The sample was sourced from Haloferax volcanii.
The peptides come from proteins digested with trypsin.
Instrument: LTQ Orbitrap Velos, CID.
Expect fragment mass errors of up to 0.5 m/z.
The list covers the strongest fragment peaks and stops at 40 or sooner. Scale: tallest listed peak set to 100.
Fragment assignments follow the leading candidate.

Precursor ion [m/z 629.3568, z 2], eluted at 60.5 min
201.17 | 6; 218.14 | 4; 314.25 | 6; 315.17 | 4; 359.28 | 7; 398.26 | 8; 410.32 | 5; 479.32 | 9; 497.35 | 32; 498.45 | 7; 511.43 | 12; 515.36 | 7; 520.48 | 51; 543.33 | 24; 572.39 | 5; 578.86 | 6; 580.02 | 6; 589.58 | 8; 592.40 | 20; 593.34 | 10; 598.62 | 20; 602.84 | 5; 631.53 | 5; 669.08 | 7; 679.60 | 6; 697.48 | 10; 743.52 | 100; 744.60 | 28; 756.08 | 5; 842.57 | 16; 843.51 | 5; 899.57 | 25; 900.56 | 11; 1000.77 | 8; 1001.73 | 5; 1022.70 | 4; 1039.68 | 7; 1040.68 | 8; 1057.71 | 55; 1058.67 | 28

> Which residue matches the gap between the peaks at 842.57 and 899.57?
The match is glycine (G): gap 57.00, residue mass 57.02.

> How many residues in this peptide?
Length: 13 residues.

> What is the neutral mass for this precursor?
1256.699 Da, where the mass equals 2 times (m/z − 1.00728).

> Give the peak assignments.
y2 at 218.14, b4 at 359.28, b5-H2O at 398.26, b6-H2O at 497.35, b6-H2O M+1 at 498.45, b6 at 515.36, y11-H2O^2 at 520.48, y5 at 543.33, y12^2 at 578.86, b8-H2O at 697.48, y7 at 743.52, y7 M+1 at 744.60, y8 at 842.57, y8 M+1 at 843.51, y9 at 899.57, y9 M+1 at 900.56, y10 at 1000.77, y10 M+1 at 1001.73, b11-H2O at 1022.70, y11-H2O at 1039.68, b11 at 1040.68, y11 at 1057.71, y11 M+1 at 1058.67

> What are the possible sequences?
  TVGTGVLSPEVAK: high

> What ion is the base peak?
The signal at m/z 743.52 is annotated y7: the last 7 residues (LSPEVAK), charge 1+.

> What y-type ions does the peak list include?
y2, y5, y7, y8, y9, y10, y11 and y12.

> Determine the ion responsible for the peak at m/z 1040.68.
The ion at m/z 1040.68 is b11, corresponding to the first 11 residues (TVGTGVLSPEV), charge 1+.

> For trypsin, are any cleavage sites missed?
Zero missed sites.